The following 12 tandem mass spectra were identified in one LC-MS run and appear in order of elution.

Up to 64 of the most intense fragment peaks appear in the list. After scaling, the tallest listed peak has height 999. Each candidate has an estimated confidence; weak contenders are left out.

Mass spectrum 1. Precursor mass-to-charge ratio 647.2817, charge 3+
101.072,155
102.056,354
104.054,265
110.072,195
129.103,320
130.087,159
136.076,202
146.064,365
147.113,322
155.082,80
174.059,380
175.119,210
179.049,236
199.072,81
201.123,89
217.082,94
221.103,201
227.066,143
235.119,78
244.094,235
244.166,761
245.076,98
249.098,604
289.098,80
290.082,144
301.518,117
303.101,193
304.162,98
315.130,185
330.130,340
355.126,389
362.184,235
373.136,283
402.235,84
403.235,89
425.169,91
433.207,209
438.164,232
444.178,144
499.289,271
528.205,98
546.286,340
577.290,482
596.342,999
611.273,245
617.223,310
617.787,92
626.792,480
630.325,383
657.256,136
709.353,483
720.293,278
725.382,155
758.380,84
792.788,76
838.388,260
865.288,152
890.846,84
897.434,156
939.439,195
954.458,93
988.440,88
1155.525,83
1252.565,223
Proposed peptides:
#1 [+42.0106]-MEDQAAPGSGGGDEPPGPTK | secure, 98%
Bond coverage: 12 of 19
Annotated peaks: [(147.113, "y_1"), (402.235, "y_4"), (499.289, "y_5"), (596.342, "y_6"), (725.382, "y_7"), (897.434, "y_9"), (954.458, "y_10"), (1155.525, "y_13"), (1252.565, "y_14"), (626.792, "y_14²⁺"), (174.059, "b_1"), (303.101, "b_2"), (617.223, "b_5"), (129.103, "y_1-H2O"), (130.087, "y_1-NH3"), (617.787, "y_14-H2O²⁺"), (146.064, "a_1"), (315.130, "DQA internal"), (355.126, "EDQ-H2O internal"), (373.136, "EDQ internal"), (101.072, "Imm-Q"), (102.056, "Imm-E"), (104.054, "Imm-M")]

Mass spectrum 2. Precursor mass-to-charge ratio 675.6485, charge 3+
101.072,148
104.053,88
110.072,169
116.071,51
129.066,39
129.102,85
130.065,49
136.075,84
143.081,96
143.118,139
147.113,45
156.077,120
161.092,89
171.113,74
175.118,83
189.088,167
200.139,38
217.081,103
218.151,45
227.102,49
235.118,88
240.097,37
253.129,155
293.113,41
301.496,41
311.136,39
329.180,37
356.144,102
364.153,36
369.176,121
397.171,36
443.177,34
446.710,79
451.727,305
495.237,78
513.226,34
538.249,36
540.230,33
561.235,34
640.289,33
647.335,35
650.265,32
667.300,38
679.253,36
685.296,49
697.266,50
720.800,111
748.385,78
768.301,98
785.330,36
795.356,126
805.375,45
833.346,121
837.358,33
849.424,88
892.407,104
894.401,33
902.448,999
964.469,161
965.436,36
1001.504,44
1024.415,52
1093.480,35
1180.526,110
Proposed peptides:
#1 STSEYEAQQVPEESIEAK | probable, 90%
Bond coverage: 7 of 17
Annotated peaks: [(147.113, "y_1"), (218.151, "y_2"), (902.448, "y_8"), (451.727, "y_8²⁺"), (1001.504, "y_9"), (189.088, "b_2"), (697.266, "b_6"), (768.301, "b_7"), (1024.415, "b_9"), (129.102, "y_1-H2O"), (200.139, "y_2-H2O"), (329.180, "y_3-H2O"), (679.253, "b_6-H2O"), (161.092, "a_2"), (356.144, "PEE internal"), (364.153, "YEA internal"), (443.177, "PEES internal"), (101.072, "Imm-Q"), (136.075, "Imm-Y")]

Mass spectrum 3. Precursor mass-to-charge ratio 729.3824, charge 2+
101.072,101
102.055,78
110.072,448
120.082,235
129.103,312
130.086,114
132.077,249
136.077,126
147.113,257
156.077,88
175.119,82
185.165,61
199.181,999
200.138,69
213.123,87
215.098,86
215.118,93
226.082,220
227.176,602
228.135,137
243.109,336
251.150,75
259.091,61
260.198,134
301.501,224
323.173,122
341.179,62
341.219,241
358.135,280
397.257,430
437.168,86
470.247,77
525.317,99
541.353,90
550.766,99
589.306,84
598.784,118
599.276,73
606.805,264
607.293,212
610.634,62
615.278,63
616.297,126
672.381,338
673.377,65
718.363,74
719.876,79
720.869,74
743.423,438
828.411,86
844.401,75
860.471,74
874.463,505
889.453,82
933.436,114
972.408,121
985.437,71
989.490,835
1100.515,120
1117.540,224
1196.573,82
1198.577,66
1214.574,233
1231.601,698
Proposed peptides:
#1 ILNQDMAFQHIK | secure, 99%
Bond coverage: 10 of 11
Annotated peaks: [(147.113, "y_1"), (260.198, "y_2"), (397.257, "y_3"), (525.317, "y_4"), (672.381, "y_5"), (743.423, "y_6"), (874.463, "y_7"), (989.490, "y_8"), (1117.540, "y_9"), (1231.601, "y_10"), (616.297, "y_10²⁺"), (227.176, "b_2"), (341.219, "b_3"), (1198.577, "b_10"), (129.103, "y_1-H2O"), (130.086, "y_1-NH3"), (1100.515, "y_9-NH3"), (550.766, "y_9-NH3²⁺"), (1214.574, "y_10-NH3"), (607.293, "y_10-H2O²⁺"), (199.181, "a_2"), (720.869, "prec-NH3²⁺"), (200.138, "LN-CO internal"), (228.135, "LN internal"), (243.109, "NQ internal"), (251.150, "HI internal"), (358.135, "NQD internal"), (101.072, "Imm-Q"), (110.072, "Imm-H"), (120.082, "Imm-F")]

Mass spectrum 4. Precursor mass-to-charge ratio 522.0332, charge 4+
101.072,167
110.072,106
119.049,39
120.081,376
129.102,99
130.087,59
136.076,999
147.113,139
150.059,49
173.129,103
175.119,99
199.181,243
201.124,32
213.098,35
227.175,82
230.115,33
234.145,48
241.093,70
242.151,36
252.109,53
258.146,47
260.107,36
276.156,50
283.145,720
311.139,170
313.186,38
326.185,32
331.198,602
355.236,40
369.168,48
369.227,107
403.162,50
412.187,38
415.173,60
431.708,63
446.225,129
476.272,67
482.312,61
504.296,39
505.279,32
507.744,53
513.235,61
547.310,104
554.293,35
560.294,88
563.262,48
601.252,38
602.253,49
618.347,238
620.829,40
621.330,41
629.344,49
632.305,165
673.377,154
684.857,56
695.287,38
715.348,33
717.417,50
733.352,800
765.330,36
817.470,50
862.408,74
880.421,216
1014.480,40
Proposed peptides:
#1 LIQPDHAHISQQVAASLEK | secure, 99%
Bond coverage: 9 of 18
Annotated peaks: [(147.113, "y_1"), (276.156, "y_2"), (476.272, "y_4"), (547.310, "y_5"), (618.347, "y_6"), (717.417, "y_7"), (227.175, "b_2"), (355.236, "b_3"), (620.829, "b_11²⁺"), (684.857, "b_12²⁺"), (129.102, "y_1-H2O"), (130.087, "y_1-NH3"), (258.146, "y_2-H2O"), (199.181, "a_2"), (101.072, "Imm-Q"), (110.072, "Imm-H"), (621.330, "b_11²⁺ isotope")]

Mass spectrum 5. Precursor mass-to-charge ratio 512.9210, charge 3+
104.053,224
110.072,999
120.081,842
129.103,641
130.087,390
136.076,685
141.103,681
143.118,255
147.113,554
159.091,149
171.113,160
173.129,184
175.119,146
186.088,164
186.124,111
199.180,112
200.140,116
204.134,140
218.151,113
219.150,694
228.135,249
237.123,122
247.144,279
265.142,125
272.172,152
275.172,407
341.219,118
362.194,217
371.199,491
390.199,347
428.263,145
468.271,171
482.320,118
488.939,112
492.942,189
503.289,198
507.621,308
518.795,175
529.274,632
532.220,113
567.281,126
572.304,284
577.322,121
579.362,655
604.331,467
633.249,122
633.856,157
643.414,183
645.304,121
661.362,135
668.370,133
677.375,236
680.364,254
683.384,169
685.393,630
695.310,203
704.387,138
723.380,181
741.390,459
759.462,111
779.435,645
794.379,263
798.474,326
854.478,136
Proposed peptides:
#1 TC[+57.0215]AAQLLSYPGNNK | probable, 90%
Bond coverage: 4 of 13
Annotated peaks: [(147.113, "y_1"), (529.274, "y_5"), (265.142, "y_5²⁺"), (532.220, "b_5"), (645.304, "b_6"), (129.103, "y_1-H2O"), (130.087, "y_1-NH3"), (136.076, "Imm-Y")]

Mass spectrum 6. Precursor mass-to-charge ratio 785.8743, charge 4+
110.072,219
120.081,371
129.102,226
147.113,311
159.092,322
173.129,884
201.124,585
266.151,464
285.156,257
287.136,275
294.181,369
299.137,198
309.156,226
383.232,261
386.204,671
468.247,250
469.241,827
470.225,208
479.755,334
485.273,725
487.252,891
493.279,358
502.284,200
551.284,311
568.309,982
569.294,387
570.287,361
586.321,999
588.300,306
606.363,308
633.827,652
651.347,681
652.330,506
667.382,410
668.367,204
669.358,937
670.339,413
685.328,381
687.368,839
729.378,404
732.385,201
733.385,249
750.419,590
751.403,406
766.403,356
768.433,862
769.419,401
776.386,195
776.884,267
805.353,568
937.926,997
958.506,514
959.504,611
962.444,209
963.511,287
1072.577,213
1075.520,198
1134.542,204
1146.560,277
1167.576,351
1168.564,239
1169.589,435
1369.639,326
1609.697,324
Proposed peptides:
#1 KPSPPMQFEDDEHAPPAPPNPFSHLTEK | probable, 90%
Bond coverage: 6 of 27
Annotated peaks: [(147.113, "y_1"), (958.506, "y_8"), (479.755, "y_8²⁺"), (1169.589, "y_10"), (633.827, "y_11²⁺"), (766.403, "b_7"), (1609.697, "b_14"), (805.353, "b_14²⁺"), (937.926, "b_17²⁺"), (129.102, "y_1-H2O"), (266.151, "APP internal"), (309.156, "PPN internal"), (110.072, "Imm-H"), (120.081, "Imm-F"), (959.504, "y_8 isotope")]

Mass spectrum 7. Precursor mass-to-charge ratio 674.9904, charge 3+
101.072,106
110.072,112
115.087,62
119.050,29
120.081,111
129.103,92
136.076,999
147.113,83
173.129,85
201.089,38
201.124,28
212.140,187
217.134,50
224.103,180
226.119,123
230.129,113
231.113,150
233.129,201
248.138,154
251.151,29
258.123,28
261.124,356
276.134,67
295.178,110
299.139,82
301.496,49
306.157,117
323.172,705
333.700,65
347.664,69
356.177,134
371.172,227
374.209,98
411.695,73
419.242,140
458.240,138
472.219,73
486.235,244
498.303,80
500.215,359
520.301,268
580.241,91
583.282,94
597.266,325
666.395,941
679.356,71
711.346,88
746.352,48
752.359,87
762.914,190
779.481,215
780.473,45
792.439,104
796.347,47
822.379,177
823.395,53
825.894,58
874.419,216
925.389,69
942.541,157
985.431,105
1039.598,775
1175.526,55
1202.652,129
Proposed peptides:
#1 QFPFSQLHIEGEGNYEK | secure, 99%
Bond coverage: 7 of 16
Annotated peaks: [(147.113, "y_1"), (796.347, "y_7"), (925.389, "y_8"), (1175.526, "y_10"), (752.359, "y_13²⁺"), (825.894, "y_14²⁺"), (583.282, "y_15³⁺"), (276.134, "b_2"), (129.103, "y_1-H2O"), (258.123, "b_2-H2O"), (101.072, "a_1"), (248.138, "a_2"), (110.072, "Imm-H"), (120.081, "Imm-F"), (136.076, "Imm-Y")]

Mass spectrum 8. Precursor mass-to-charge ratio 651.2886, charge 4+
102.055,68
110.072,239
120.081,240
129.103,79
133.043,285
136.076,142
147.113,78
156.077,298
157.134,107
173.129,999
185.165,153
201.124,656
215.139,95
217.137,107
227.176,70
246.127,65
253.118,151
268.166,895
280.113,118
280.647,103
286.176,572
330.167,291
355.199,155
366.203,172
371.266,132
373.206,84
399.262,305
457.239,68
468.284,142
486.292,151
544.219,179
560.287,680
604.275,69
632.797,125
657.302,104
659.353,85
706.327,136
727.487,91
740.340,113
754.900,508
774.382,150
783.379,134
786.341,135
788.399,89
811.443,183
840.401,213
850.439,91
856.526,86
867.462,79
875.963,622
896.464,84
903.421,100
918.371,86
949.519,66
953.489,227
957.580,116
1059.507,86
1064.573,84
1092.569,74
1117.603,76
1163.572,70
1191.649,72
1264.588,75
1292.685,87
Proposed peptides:
#1 HYQDLTC[+57.0215]LC[+57.0215]FTDDSSHFLSGAK | probable, 90%
Bond coverage: 7 of 21
Annotated peaks: [(147.113, "y_1"), (1264.588, "y_12"), (632.797, "y_12²⁺"), (706.327, "y_13²⁺"), (786.341, "y_14²⁺"), (544.219, "b_4"), (657.302, "b_5"), (918.371, "b_7"), (129.103, "y_1-H2O"), (201.124, "y_2-NH3"), (740.340, "b_6-H2O"), (110.072, "Imm-H"), (120.081, "Imm-F"), (133.043, "Imm-C(cam)"), (136.076, "Imm-Y")]

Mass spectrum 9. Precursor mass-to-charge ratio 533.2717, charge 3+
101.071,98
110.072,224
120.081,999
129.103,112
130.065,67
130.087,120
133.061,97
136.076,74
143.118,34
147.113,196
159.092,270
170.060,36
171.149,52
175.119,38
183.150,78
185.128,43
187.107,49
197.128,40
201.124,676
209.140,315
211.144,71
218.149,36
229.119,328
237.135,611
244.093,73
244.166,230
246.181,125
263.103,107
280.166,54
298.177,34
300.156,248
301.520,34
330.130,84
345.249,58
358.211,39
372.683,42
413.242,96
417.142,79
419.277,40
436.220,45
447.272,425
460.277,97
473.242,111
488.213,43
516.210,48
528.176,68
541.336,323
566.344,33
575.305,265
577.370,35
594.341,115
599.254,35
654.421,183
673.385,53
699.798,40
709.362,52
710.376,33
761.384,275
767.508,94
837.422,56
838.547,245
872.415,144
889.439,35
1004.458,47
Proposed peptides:
#1 HVPLFDQWDDVVK | secure, 99%
Bond coverage: 10 of 12
Annotated peaks: [(147.113, "y_1"), (246.181, "y_2"), (345.249, "y_3"), (460.277, "y_4"), (575.305, "y_5"), (761.384, "y_6"), (889.439, "y_7"), (237.135, "b_2"), (447.272, "b_4"), (594.341, "b_5"), (709.362, "b_6"), (837.422, "b_7"), (129.103, "y_1-H2O"), (130.087, "y_1-NH3"), (372.683, "y_6-NH3²⁺"), (872.415, "y_7-NH3"), (436.220, "y_7-H2O²⁺"), (209.140, "a_2"), (419.277, "a_4"), (566.344, "a_5"), (183.150, "PL-CO internal"), (197.128, "VP internal"), (211.144, "PL internal"), (244.093, "DQ internal"), (263.103, "FD internal"), (330.130, "DDV internal"), (358.211, "PLF internal"), (417.142, "WDD internal"), (473.242, "PLFD internal"), (516.210, "WDDV internal"), (101.071, "Imm-Q"), (110.072, "Imm-H"), (120.081, "Imm-F"), (159.092, "Imm-W")]

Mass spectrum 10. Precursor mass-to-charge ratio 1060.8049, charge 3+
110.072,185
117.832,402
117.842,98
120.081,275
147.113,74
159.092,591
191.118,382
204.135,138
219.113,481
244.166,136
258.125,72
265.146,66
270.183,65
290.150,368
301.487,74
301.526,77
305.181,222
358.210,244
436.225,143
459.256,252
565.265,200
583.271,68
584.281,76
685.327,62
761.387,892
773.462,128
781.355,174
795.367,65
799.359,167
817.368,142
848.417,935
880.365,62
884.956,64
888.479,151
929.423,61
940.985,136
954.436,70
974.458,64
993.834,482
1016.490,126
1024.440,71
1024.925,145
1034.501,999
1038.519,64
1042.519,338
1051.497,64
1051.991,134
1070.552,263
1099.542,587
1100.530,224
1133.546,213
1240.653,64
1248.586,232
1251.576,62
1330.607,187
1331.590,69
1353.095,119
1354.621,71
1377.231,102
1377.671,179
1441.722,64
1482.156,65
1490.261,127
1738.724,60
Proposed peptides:
#1 AFAWGM[+15.9949]GTNHQLGTGEEEDVWSPVEMTGK | secure, 99%
Bond coverage: 14 of 28
Annotated peaks: [(147.113, "y_1"), (204.135, "y_2"), (305.181, "y_3"), (436.225, "y_4"), (565.265, "y_5"), (761.387, "y_7"), (848.417, "y_8"), (1034.501, "y_9"), (1248.586, "y_11"), (1353.095, "y_25²⁺"), (219.113, "b_2"), (290.150, "b_3"), (1330.607, "b_12"), (1024.440, "b_19²⁺"), (1016.490, "y_9-H2O"), (191.118, "a_2"), (258.125, "AW internal"), (110.072, "Imm-H"), (120.081, "Imm-F"), (159.092, "Imm-W")]

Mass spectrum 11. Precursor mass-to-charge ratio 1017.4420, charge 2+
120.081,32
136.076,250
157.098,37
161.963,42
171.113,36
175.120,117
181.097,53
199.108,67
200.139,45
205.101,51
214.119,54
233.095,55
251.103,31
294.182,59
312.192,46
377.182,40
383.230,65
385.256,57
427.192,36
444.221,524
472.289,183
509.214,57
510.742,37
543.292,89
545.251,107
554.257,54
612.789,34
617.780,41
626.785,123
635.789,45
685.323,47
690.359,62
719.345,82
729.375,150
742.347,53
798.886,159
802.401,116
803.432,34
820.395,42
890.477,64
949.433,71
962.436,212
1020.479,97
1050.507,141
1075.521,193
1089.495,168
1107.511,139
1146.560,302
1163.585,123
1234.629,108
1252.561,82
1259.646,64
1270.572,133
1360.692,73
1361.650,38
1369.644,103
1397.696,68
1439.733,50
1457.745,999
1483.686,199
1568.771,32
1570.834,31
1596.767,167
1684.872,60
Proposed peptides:
#1 TMDC[+57.0215]EYALC[+57.0215]SLFVPGDR | secure, 99%
Bond coverage: 10 of 16
Annotated peaks: [(175.120, "y_1"), (444.221, "y_4"), (543.292, "y_5"), (690.359, "y_6"), (890.477, "y_8"), (1050.507, "y_9"), (1163.585, "y_10"), (1234.629, "y_11"), (1397.696, "y_12"), (233.095, "b_2"), (427.192, "y_4-NH3"), (1146.560, "y_10-NH3"), (205.101, "a_2"), (120.081, "Imm-F"), (136.076, "Imm-Y")]

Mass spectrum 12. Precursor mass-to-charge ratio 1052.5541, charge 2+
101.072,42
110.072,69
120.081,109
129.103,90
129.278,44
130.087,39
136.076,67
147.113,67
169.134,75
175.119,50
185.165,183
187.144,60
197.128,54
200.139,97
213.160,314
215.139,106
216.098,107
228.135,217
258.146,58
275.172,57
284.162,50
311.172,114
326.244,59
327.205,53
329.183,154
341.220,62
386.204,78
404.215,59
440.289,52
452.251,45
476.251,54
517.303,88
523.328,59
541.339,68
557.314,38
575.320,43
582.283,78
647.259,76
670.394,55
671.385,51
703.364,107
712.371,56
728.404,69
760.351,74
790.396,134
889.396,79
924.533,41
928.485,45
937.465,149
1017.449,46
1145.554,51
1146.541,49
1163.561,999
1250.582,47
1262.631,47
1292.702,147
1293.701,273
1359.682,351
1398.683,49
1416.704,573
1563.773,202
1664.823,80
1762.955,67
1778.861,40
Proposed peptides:
#1 LVLNTFGPVPEFSGEIEQK | secure, 99%
Bond coverage: 15 of 18
Annotated peaks: [(147.113, "y_1"), (275.172, "y_2"), (404.215, "y_3"), (517.303, "y_4"), (703.364, "y_6"), (790.396, "y_7"), (937.465, "y_8"), (1163.561, "y_10"), (582.283, "y_10²⁺"), (1262.631, "y_11"), (1359.682, "y_12"), (1416.704, "y_13"), (1563.773, "y_14"), (1664.823, "y_15"), (1778.861, "y_16"), (213.160, "b_2"), (326.244, "b_3"), (440.289, "b_4"), (541.339, "b_5"), (129.103, "y_1-H2O"), (130.087, "y_1-NH3"), (258.146, "y_2-NH3"), (386.204, "y_3-H2O"), (1145.554, "y_10-H2O"), (1146.541, "y_10-NH3"), (1398.683, "y_13-H2O"), (523.328, "b_5-H2O"), (670.394, "b_6-H2O"), (671.385, "b_6-NH3"), (728.404, "b_7-NH3"), (185.165, "a_2"), (169.134, "PV-CO internal"), (197.128, "PV internal"), (200.139, "LN-CO internal"), (216.098, "NT internal"), (228.135, "LN internal"), (311.172, "LNT-H2O internal"), (327.205, "VLN internal"), (329.183, "LNT internal"), (476.251, "LNTF internal"), (101.072, "Imm-Q"), (120.081, "Imm-F")]

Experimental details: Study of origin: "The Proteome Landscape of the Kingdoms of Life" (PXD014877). Automated in-StageTip (PreOmics iST) lysis, reduction and alkylation at 95 °C, trypsin/LysC digestion; eukaryotic peptides fractionated into 8 high-pH reversed-phase fractions; nanoLC on uPAC micropillar columns, label-free DDA on Q Exactive HF-X. Conditions of this sample: organism: Gallus gallus; fraction: high-pH fraction 7. Proteolysis was carried out with trypsin. Fragmentation method: HCD.